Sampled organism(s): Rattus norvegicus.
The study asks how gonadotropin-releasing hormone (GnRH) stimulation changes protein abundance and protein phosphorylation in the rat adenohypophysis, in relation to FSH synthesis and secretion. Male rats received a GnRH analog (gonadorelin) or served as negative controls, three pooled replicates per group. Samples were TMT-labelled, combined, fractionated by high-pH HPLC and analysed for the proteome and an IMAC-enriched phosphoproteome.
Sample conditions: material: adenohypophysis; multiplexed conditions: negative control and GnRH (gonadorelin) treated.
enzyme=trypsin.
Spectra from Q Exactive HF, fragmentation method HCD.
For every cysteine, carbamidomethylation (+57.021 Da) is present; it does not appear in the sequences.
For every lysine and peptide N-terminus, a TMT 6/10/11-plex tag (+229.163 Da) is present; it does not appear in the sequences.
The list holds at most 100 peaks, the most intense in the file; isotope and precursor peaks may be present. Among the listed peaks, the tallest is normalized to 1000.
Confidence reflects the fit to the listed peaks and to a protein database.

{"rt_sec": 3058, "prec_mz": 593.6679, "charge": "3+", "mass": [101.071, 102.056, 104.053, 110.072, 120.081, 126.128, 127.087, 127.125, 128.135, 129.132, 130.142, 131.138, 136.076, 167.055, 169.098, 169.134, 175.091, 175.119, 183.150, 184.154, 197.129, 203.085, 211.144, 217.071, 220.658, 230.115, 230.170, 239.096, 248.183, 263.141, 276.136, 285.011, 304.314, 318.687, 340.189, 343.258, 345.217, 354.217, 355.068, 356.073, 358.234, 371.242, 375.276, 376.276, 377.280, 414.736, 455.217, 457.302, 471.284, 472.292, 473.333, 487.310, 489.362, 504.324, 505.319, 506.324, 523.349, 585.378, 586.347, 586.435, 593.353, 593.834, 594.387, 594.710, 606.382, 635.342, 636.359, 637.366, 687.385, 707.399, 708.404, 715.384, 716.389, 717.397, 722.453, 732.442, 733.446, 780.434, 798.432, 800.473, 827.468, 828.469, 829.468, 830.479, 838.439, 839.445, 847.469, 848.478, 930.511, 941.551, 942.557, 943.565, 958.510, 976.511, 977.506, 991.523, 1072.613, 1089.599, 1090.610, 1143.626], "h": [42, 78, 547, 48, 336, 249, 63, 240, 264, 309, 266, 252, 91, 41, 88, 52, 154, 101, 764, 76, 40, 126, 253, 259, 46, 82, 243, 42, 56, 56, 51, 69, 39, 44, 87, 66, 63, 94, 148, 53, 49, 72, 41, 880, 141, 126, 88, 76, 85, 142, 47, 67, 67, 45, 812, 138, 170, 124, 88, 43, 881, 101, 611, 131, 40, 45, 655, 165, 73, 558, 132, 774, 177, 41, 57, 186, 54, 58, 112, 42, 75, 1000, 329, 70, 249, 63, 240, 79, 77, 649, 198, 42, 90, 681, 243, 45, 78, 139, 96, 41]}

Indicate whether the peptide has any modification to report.
Negative.

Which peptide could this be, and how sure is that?
QVEELLMAMEK - 99%

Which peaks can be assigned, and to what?
828.469 b5, 376.276 y1, 505.319 y2, 715.384 b4, 636.359 y3, 941.551 b6, 707.399 y4, 104.053 Imm-M, 829.468 b5 M+1, 129.132 reporter ion, 130.142 reporter ion, 128.135 reporter ion, 131.138 reporter ion, 126.128 reporter ion, 838.439 y5, 230.170 tag ion, 127.125 reporter ion, 942.557 b6 M+1, 716.389 b4 M+1, 637.366 y3 M+1, 175.091 MA-CO internal, 377.280 y1 M+1, 506.324 y2 M+1, 708.404 y4 M+1, 203.085 MA internal, 586.347 b3, 102.056 Imm-E, 1072.613 b7, 457.302 b2, 487.310 y2-H2O, 839.445 y5 M+1, 358.234 b1, 318.687 y3++, 800.473 a5, 101.071 Imm-Q, 943.565 b6 M+2, 1143.626 b8, 717.397 b4 M+2

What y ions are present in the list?
y1, y2, y3, y4 and y5.

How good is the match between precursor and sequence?
Taking 593.6647 as the calculated m/z, the error equals +5.3 ppm.